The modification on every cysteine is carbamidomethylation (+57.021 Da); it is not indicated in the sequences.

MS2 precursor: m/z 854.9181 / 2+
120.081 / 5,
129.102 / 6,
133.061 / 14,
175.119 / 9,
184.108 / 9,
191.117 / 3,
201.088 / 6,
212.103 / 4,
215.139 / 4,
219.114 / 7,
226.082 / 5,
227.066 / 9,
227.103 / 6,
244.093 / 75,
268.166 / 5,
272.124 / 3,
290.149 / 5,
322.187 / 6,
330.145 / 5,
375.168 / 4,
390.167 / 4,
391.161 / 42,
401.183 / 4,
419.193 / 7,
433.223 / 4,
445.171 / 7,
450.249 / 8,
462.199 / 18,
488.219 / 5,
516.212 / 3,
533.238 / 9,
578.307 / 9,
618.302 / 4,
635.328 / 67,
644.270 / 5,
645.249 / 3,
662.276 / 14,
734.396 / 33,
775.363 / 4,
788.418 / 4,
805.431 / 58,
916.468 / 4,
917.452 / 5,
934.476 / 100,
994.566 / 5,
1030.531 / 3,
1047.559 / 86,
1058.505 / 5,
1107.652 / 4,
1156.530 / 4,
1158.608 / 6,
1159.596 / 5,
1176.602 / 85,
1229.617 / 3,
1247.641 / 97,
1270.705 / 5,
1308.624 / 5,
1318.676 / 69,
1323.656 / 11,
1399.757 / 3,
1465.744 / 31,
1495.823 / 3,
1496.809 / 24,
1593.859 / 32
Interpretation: DQFAAEIEAVGQQFR - 0.99
Modified residues: none | Chemical formula: C75H113N21O25 | Calculated monoisotopic mass: 1707.8216 Da | Precursor error: -0.0 ppm | Explained intensity: 83% | Backbone bonds with an ion: 13 of 14 | Measured neutral mass: 1707.822 Da | Residues whose order the peaks leave open: D1-Q2
Peak labels:
934.476,y8
1247.641,y11
1047.559,y9
1176.602,y10
244.093,b2
1318.676,y12
635.328,y5
805.431,y7
391.161,b3
734.396,y6
1465.744,y13
462.199,b4
662.276,b6
533.238,b5
227.066,b2-NH3
175.119,y1
578.307,y4
450.249,y3
445.171,b4-NH3
219.114,internal FA
419.193,internal FAAE
201.088,internal AE
322.187,y2
120.081,F immonium
290.149,internal FAA
644.270,b6-H2O
917.452,y8-NH3
226.082,b2-H2O
775.363,b7
916.468,y8-H2O
618.302,y5-NH3
433.223,y3-NH3
191.117,internal FA-CO
1030.531,y9-NH3
516.212,b5-NH3
272.124,internal AAE
645.249,b6-NH3

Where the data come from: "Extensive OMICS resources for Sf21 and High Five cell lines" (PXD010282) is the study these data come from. The study's record names Spodoptera frugiperda and Trichoplusia ni. Sample details: strain: High Five; material: cells; extract: tryptic peptides, high pH reversed-phase prefractionated; method: MaxQuant Andromeda peak list, HCD FTMS. Digestion enzyme: trypsin. The software merged each recognised isotope cluster into one peak at charge 1.